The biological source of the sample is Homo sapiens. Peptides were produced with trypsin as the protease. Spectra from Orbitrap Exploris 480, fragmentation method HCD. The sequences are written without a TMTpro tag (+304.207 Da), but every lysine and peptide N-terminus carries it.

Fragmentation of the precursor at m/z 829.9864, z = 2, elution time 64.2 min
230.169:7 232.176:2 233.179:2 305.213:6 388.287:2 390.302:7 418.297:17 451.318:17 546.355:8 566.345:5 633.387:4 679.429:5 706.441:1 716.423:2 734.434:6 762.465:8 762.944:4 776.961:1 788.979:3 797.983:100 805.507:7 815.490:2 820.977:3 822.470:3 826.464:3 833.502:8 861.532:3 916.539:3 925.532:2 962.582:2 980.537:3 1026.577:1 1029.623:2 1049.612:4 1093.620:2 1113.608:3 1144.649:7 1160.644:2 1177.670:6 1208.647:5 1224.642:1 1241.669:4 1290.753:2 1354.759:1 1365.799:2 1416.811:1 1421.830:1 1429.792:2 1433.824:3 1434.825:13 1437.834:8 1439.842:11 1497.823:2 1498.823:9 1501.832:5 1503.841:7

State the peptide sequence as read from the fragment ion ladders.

For precursor m/z 829.9864 and charge 2+: neutral mass 1657.958 Da.

From a start of water plus a proton (19.018), the y ions read from the C-terminal end:
y1 451.318: +432.300 = K(+304.21)
y2 566.345: +115.027 = D
y3 679.429: +113.084 = L/I
y4 826.464: +147.035 = M(+15.99)
y5 925.532: +99.068 = V
y6 1026.577: +101.045 = T
y7 1113.608: +87.031 = S
y8 1241.669: +128.061 = Q
Beyond the last y ion, up to the whole peptide (MH+): 417.30 = L/I with the terminal +304.21

b fragments, read from the N-terminus, starting with one proton (1.007):
b1 418.297: +417.290 = L/I with the terminal +304.21
b2 546.355: +128.058 = Q
b3 633.387: +87.032 = S
b4 734.434: +101.047 = T
b5 833.502: +99.068 = V
b6 980.537: +147.035 = M(+15.99)
b7 1093.620: +113.083 = L/I
b8 1208.647: +115.027 = D
Spacing between the final b ion and MH+ minus water: 432.31 = K(+304.21)

Peptide: IQSTVM[Oxidation]LDK | calculated mass: 1657.957 Da. Note that the steps do not separate L from I.

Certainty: 0.99
Interpreted peaks:
intact tag 305.213
a1 390.302
b1 418.297
y1 451.318
b2 546.355
y2 566.345
b3 633.387
y3 679.429
a4 706.441
b4-H2O 716.423
b4 734.434
y4-CH4SO 762.465
prec-CH4SO++ 797.983
a5 805.507
b5-H2O 815.490
prec-H2O++ 820.977
y4 826.464
b5 833.502
y5-CH4SO 861.532
b6-CH4SO 916.539
y5 925.532
y6-CH4SO 962.582
b6 980.537
y6 1026.577
b7-CH4SO 1029.623
y7-CH4SO 1049.612
b7 1093.620
y7 1113.608
b8-CH4SO 1144.649
y8-CH4SO 1177.670
b8 1208.647
y8-NH3 1224.642
y8 1241.669